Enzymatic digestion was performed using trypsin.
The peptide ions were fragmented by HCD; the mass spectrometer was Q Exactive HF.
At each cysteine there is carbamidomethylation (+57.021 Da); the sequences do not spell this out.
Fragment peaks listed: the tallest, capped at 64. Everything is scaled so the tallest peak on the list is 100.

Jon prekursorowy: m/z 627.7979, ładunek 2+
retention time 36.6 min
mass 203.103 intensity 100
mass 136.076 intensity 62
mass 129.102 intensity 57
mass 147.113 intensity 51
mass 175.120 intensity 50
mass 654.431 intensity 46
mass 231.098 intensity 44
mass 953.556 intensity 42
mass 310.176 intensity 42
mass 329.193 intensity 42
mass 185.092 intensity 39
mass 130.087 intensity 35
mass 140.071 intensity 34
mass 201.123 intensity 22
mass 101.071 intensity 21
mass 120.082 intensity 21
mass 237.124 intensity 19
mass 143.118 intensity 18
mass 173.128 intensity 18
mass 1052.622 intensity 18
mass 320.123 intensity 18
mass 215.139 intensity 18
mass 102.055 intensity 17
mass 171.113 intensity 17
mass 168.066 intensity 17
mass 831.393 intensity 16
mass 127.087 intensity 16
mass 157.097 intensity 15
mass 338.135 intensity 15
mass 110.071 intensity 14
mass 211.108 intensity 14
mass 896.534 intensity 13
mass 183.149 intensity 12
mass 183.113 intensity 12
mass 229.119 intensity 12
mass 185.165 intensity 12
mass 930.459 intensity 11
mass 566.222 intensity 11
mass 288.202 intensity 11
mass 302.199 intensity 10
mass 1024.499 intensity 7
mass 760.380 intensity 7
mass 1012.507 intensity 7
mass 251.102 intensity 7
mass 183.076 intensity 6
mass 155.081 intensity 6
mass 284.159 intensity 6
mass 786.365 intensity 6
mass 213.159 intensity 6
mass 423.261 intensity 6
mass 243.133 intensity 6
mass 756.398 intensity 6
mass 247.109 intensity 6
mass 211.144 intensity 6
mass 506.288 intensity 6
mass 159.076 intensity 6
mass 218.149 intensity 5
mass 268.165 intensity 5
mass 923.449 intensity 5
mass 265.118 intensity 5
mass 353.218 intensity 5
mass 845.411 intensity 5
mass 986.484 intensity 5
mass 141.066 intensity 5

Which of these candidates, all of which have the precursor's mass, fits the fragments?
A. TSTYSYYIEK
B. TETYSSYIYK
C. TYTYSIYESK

B. b and y ions matched to peaks: 1 for A, 7 for B and 2 for C.

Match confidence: 0.99
Annotated peaks:
y1	147.113
y2	310.176
y3	423.261
y6	760.380
y7	923.449
y8	1024.499
b2	231.098
y1-H2O	129.102
y1-NH3	130.087
a2	203.103
int. YSS-H2O	320.123
int. YSS	338.135
Imm-E	102.055
Imm-Y	136.076